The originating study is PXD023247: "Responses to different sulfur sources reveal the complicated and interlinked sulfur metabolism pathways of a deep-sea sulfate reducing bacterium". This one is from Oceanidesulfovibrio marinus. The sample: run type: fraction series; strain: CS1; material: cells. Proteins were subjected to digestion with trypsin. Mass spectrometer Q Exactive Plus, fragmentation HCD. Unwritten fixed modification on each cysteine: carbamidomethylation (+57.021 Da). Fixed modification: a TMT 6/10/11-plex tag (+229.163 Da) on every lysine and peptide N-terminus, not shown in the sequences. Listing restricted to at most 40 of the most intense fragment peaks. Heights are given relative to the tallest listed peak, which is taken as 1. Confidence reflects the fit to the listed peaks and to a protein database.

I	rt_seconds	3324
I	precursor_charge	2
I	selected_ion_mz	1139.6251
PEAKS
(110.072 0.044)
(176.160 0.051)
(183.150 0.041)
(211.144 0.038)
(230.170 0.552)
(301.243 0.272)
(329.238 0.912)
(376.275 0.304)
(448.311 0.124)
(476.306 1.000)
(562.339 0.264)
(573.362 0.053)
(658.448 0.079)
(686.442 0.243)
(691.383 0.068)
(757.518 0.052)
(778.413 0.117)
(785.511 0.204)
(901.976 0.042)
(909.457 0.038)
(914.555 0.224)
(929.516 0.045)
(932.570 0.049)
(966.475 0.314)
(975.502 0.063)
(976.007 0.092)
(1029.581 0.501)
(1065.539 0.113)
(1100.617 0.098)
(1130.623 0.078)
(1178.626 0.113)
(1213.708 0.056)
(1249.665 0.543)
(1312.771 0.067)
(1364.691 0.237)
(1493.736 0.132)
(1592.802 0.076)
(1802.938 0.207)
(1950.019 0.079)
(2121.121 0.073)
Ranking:
* VFPIVEN(+0.98)ALVGMSEGEK	0.99
PTMs: deamidation on N7
Elemental formula: C97[13C]8H170N20[15N]2O31S
Calculated monoisotopic mass: 2277.2332 Da
Precursor mass error: +1.1 ppm
Explained intensity: 97%
Bonds covered: 15 of 16
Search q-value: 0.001
From protein: Peptidyl-prolyl cis-trans isomerase (DQK91_18360, A0A6P1ZF70)
Position in protein: 42-58
Taxon: Oceanidesulfovibrio marinus
Measured neutral mass: 2277.236 Da
Labelled peaks: PI-CO internal (183.15); PI internal (211.14); tag ion (230.17); a1 (301.24); b1 (329.24); y1 (376.28); a2 (448.31); b2 (476.31); y3 (562.34); b3 (573.36); a4 (658.45); b4 (686.44); y4 (691.38); a5 (757.52); y5 (778.41); b5 (785.51); y15²⁺ (901.98); y6 (909.46); b6 (914.56); y7 (966.48); y16²⁺ (975.50); y16²⁺ M+1 (976.01); b7 (1029.58); y8 (1065.54); b8 (1100.62); parent-H2O²⁺ (1130.62); y9 (1178.63); b9 (1213.71); y10 (1249.67); b10 (1312.77); y11 (1364.69); y12 (1493.74); y13 (1592.80); y15 (1802.94); y16 (1950.02)